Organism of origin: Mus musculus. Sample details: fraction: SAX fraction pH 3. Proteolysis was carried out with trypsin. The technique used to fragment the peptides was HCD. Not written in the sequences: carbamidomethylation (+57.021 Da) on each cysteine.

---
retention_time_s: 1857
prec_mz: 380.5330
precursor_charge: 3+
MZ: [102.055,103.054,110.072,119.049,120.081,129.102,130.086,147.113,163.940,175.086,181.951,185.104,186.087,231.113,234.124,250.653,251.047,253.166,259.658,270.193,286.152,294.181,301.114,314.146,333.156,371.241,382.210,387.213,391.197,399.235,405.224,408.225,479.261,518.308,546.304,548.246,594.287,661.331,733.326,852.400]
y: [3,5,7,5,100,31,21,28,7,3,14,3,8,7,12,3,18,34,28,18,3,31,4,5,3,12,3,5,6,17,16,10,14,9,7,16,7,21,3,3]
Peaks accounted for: 147.113 [y1] | 294.181 [y2] | 408.225 [y3] | 479.261 [y4] | 594.287 [y5] | 270.193 [b2] | 399.235 [b3] | 546.304 [b4] | 661.331 [b5] | 129.102 [y1-H2O] | 130.086 [y1-NH3] | 391.197 [y3-NH3] | 253.166 [b2-NH3] | 382.210 [b3-NH3] | 371.241 [a3] | 518.308 [a4] | 186.087 [int(AN)] | 286.152 [int(RE)] | 301.114 [int(DAN)] | 333.156 [int(ANF)] | 548.246 [int(REFD)] | 102.055 [Imm-E] | 120.081 [Imm-F]
First choice: IREFDANFK
Match confidence: 0.99
Mods: none
Molecular formula: C52H78N14O15
Calculated monoisotopic mass: 1138.5771 Da
Source protein: Large ribosomal subunit protein mL45 (Mrpl45, Q9D0Q7)
Protein positions: 125-133
Taxon: Mus musculus
Precursor neutral mass: 1138.577 Da
Order taken from the database: I1-R2